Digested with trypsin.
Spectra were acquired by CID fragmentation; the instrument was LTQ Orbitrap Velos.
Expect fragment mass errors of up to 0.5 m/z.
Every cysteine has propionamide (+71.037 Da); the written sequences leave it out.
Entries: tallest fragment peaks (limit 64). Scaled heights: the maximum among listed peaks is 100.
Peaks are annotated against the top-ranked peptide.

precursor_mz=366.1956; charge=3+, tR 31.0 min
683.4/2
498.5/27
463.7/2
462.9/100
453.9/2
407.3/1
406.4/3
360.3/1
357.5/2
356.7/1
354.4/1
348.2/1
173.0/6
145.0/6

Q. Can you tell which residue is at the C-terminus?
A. Lysine [K].

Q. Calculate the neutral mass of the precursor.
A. Applying (m/z − 1.00728) × 3 yields 1095.565 Da.

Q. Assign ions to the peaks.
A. 462.9 is y7++ | 498.5 is y8++ | 145.0 is a2 | 173.0 is b2 | 406.4 is y6++ | 683.4 is y5

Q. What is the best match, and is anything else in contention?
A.
1. TALKEFMEK - 0.99

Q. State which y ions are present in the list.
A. y5, y6, y7 and y8.